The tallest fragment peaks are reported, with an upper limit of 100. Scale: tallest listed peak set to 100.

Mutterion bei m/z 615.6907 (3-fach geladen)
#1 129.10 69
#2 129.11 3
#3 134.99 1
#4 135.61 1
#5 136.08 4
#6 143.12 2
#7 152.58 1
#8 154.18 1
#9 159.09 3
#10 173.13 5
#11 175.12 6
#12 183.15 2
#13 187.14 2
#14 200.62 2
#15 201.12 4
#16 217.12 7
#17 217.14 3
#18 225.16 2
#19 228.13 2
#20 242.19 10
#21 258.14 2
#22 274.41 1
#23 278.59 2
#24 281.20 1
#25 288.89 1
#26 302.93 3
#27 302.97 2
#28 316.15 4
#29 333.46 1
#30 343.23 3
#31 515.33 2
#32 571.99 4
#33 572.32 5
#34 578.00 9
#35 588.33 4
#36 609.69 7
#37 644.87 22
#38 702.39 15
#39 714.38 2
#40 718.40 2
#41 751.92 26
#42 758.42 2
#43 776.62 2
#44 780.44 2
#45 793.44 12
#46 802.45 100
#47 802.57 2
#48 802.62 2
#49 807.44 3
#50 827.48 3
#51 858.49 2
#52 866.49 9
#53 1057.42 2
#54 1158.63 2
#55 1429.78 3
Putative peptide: IKTVDISMILSEAIRR, firm, 99%
Mods: none
Matched intensity: 62%
Backbone bonds with an ion: 7 of 15
Organism: Homo sapiens
Precursor neutral mass: 1844.050 Da
Fragment annotation: 802.45 y14²⁺, 751.92 y13²⁺, 644.87 y11²⁺, 702.39 y12²⁺, 793.44 y14-H2O²⁺, 242.19 b2, 578.00 y15³⁺, 866.49 y15²⁺, 609.69 p-H2O³⁺, 175.12 y1, 173.13 internal TV-CO, 201.12 internal TV, 588.33 y10²⁺, 316.15 internal TVD, 827.48 y7-NH3, 129.11 imm(R), 343.23 b3, 225.16 b2-NH3, 1158.63 y10-NH3

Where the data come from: This one is from Homo sapiens. The sample: strain: HEK293; material: cells; extract: FLAG immunoprecipitation. For digestion, trypsin was used. The instrument was Q Exactive HF, and the fragmentation method was HCD.